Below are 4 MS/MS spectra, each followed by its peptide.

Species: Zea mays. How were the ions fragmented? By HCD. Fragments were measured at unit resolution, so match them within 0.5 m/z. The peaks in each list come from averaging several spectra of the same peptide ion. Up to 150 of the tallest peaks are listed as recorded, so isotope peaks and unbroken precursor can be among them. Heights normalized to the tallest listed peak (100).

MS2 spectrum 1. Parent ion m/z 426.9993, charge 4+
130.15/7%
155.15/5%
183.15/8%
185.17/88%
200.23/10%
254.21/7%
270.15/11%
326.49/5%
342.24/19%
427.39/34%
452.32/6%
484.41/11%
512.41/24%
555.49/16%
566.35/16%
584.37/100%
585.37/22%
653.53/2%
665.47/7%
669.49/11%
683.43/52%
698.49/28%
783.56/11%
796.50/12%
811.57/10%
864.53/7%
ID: LRELANLVIVAGDHGK, 90%
Intensity explained: 60% | Cleavages seen: 6 of 15 | From protein: Sucrose synthase 1 (SH-1, P04712) | Residues whose order the peaks leave open: L1-R2, A5-V8, A11-K16
Ion assignments: y6 = 584.37 | y7 = 683.43 | y7^2 = 342.24 | y8 = 796.50 | b2 = 270.15 | b3^2 = 200.23 | b4 = 512.41 | y1-NH3 = 130.15 | y7-H2O = 665.47 | a4 = 484.41 | a5 = 555.49 | a6 = 669.49 | y6-H2O or b5-NH3 = 566.35 | y6+i = 585.37

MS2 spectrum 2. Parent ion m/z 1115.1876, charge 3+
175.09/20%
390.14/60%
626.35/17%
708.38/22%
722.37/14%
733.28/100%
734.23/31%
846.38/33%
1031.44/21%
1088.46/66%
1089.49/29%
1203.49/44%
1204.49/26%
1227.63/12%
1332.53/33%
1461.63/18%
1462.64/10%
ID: LVGNIVEILEM[Oxidation]NPEDEAEEDGANIDLDSQR, 90%
Intensity explained: 97% | Cleavages seen: 10 of 29 | Residues whose order the peaks leave open: L1-M11, N12-A17, A22-N23, D25-D27, S28-Q29
Ion assignments: y1 = 175.09 | y3 = 390.14 | y6 = 733.28 | y7 = 846.38 | y9 = 1031.44 | y10 = 1088.46 | y11 = 1203.49 | y12 = 1332.53 | y13 = 1461.63 | b11 = 1227.63 | y13-H2O^2 = 722.37 | b7-NH3 = 708.38 | y6+i = 734.23 | y10+i = 1089.49 | y11+i = 1204.49 | y13+i = 1462.64

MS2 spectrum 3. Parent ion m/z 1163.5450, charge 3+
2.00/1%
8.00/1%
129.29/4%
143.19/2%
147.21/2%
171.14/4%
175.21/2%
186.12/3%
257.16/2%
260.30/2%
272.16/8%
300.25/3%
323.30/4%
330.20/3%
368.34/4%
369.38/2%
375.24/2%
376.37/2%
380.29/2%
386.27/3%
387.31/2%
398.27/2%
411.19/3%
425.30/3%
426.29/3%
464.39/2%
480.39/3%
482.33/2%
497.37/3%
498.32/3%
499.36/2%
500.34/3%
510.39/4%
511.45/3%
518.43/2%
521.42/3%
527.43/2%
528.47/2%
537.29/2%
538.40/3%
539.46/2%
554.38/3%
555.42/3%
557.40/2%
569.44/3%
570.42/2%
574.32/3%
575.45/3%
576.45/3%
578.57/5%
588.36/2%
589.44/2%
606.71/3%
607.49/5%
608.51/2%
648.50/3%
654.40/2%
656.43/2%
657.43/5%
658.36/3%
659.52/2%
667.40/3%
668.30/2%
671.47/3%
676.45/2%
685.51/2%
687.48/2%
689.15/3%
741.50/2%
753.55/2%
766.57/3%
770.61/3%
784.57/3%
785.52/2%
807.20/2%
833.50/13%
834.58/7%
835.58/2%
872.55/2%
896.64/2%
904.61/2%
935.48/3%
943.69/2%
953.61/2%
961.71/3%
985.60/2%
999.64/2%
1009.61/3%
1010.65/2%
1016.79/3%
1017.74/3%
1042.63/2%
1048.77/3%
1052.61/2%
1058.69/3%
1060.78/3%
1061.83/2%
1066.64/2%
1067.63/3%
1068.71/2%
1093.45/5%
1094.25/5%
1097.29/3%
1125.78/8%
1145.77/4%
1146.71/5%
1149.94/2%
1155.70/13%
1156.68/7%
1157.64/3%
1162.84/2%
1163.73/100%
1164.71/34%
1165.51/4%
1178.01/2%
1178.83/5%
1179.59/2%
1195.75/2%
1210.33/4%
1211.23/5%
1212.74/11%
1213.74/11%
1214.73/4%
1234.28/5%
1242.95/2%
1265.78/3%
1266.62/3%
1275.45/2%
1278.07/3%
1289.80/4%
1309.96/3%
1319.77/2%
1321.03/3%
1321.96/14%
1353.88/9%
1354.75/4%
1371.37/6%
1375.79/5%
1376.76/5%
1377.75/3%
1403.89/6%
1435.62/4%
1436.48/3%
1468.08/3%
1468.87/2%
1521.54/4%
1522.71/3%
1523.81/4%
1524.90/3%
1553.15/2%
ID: LGSQGLEVSAQGLGC[Carbamidomethyl]M[Oxidation]GM[Oxidation]SAFYGPPKPESEMIK, 99%
Intensity explained: 21% | Cleavages seen: 17 of 32 | From protein: IN2-2 protein (IN2-2, P49249) | Residues whose order the peaks leave open: L1-G2, S3-Q4, L6-E7, A10-Q11, G12-C15, M16-F21, P27-E28, S29-M31
Ion assignments: y1 = 147.21 | y2 = 260.30 | y5 = 607.49 | y7 = 833.50 | y8 = 961.71 | y9 = 1058.69 | y10 = 1155.70 | y10^2 = 578.57 | y11 = 1212.74 | y12 = 1375.79 | y18^2 = 1016.79 | y22^2 = 1210.33 | y24^2 = 1309.96 | y28^2 = 1523.81 | b2 = 171.14 | b4 = 386.27 | b7 = 685.51 | b8 = 784.57 | b5-H2O = 425.30 | b5-NH3 = 426.29 | b6-H2O = 538.40 | b7-H2O = 667.40 | b11-H2O = 1052.61 | a2 = 143.19 | a7 = 657.43 | a11 = 1042.63 | y5+i = 608.51 | y7+i = 834.58 | y10+i = 1156.68 | y12+i = 1376.76

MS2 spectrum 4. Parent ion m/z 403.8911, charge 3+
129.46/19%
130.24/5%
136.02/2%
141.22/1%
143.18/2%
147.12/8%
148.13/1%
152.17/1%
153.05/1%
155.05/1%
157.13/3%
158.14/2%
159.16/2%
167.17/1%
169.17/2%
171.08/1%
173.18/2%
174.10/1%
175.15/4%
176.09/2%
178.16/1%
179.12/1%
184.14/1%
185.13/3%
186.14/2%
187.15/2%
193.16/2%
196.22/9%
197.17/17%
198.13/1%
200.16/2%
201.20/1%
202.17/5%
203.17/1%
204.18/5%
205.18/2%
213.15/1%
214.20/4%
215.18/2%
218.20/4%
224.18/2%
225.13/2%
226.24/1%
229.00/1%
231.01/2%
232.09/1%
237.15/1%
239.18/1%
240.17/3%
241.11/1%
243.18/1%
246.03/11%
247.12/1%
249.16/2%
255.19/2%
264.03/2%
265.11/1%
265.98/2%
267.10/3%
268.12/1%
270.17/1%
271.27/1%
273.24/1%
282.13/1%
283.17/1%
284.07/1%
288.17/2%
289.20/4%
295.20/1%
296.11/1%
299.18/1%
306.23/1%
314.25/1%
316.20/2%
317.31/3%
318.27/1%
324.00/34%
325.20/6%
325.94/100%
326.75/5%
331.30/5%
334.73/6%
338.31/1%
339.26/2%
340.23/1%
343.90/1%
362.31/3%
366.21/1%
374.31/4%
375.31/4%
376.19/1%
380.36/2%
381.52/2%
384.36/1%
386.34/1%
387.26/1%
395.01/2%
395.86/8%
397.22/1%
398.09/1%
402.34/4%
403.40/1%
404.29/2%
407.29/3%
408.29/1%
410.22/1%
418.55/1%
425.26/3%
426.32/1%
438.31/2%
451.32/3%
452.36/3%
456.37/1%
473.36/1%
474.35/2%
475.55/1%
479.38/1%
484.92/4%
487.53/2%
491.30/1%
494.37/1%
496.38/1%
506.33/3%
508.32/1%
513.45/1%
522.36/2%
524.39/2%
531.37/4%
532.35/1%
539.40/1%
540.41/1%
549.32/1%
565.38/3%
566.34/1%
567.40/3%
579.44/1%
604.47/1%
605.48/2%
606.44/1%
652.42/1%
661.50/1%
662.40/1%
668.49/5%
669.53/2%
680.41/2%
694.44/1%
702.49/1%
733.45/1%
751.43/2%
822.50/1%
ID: QIGGSVHELAAK, 99%
Intensity explained: 41% | Cleavages seen: 6 of 11 | Residues whose order the peaks leave open: Q1-I2, G3-V6, E8-L9
Ion assignments: y1 = 147.12 | y2 = 218.20 | y3 = 289.20 | y5 = 531.37 | y6 = 668.49 | y6^2 = 334.73 | y10^2 = 484.92 | y10^3 = 324.00 | y6-H2O^2 = 325.94 | b2-H2O = 224.18 | b2-NH3 = 225.13 | b5-H2O = 425.26 | b8-H2O^2 = 395.86 | a2 = 214.20 | b5-H2O+i = 426.32 | y5+i = 532.35 | y6+i = 669.53